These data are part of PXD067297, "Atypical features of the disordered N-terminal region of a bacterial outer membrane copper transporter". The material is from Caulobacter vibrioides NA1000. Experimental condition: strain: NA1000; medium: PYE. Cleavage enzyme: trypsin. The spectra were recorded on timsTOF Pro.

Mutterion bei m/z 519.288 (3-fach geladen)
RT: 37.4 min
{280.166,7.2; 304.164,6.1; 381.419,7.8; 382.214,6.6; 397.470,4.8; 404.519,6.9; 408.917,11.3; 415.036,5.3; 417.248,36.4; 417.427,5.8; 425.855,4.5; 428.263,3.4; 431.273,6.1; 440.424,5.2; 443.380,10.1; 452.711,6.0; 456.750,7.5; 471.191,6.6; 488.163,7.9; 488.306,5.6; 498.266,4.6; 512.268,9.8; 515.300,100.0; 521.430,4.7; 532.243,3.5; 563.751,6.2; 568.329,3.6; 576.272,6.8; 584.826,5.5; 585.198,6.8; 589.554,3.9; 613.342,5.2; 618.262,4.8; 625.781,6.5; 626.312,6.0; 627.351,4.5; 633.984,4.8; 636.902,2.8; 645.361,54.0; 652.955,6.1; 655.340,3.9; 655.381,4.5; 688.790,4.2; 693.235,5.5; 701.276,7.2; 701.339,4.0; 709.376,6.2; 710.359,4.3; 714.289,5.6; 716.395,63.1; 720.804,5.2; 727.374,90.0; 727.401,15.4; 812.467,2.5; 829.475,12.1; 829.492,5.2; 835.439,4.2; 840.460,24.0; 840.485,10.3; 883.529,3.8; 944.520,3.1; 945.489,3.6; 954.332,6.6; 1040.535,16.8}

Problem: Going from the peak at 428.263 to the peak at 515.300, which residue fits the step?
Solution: Gap 87.037: serine (S), residue mass 87.032.

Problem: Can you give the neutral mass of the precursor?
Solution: 1554.842 Da, calculated as (m/z − 1.00728) × 3.

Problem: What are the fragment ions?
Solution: y2 at 304.164, y3 at 417.248, y5 at 645.361, y6 at 716.395, y7 at 829.475, y8 at 944.520, b4 at 428.263, b5 at 515.300, b7 at 727.374, b8 at 840.460, b10 at 1040.535, y5-H2O at 627.351, y7-NH3 at 812.467, b5-NH3 at 498.266, b7-H2O at 709.376, b7-NH3 at 710.359, b10-NH3(2+) at 512.268

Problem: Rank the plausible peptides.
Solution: RTGLSPDIAEVIER
Confidence in the match: 0.99

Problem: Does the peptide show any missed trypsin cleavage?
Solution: 1 altogether: after R1.

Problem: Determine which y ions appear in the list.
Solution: y2, y3, y5, y6, y7 and y8.

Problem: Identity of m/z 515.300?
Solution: m/z 515.300 is b5: the first 5 residues (RTGLS), charge 1+.

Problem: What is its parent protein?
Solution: Isoprenyl transferase (uppS, Q9A707), residues 117 to 130.